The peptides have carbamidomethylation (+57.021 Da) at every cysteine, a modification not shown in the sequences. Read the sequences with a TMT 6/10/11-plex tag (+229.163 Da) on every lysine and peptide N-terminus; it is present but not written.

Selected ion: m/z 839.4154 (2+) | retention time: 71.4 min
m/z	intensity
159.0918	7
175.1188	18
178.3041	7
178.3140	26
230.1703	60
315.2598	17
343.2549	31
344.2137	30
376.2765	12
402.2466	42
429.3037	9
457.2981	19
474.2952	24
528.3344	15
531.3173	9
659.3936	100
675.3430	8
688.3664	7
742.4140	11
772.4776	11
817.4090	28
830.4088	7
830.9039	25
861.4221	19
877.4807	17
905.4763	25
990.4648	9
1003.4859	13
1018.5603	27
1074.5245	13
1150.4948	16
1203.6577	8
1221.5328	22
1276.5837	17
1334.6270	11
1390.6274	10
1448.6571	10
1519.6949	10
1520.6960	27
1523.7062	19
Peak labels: 159.0918 = W immonium | 175.1188 = y1 | 230.1703 = whole tag | 344.2137 = b1 | 402.2466 = y3 | 429.3037 = a2 | 457.2981 = b2 | 528.3344 = b3 | 675.3430 = y6 | 688.3664 = b4 | 817.4090 = b5 | 830.4088 = precursor-H2O(2+) | 830.9039 = precursor-NH3(2+) | 861.4221 = y7 | 990.4648 = y8 | 1003.4859 = b6 | 1074.5245 = b7 | 1150.4948 = y9 | 1221.5328 = y10 | 1276.5837 = b9 | 1334.6270 = y11 | 1390.6274 = b10
Sequences that fit:
  NLACEWASDNIR, probability 99%
Modified residues: only the fixed ones; Chemical formula: C68[13C]4H113N20[15N]O23S; Theoretical neutral mass: 1676.8143 Da; Precursor mass error: +1.1 ppm; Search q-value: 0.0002
Probably co-isolated: IMGPNYIPGEK, charge 2, m/z 838.98; its peaks: 376.2765 = y1 | 474.2952 = b2 | 531.3173 = b3 | 659.3936 = y4 | 742.4140 = b5 | 772.4776 = y5 | 905.4763 = b6 | 1018.5603 = b7 | 1203.6577 = y9

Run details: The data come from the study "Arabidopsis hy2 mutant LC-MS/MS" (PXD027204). organism=Arabidopsis thaliana. Conditions of this sample: strain: Col-4; material: seedlings; genotype: wild type; medium: half-strength Murashige and Skoog, 1% sucrose, agar; fraction: 5. Enzyme used for proteolysis: trypsin. Acquired on Orbitrap Fusion Lumos with HCD.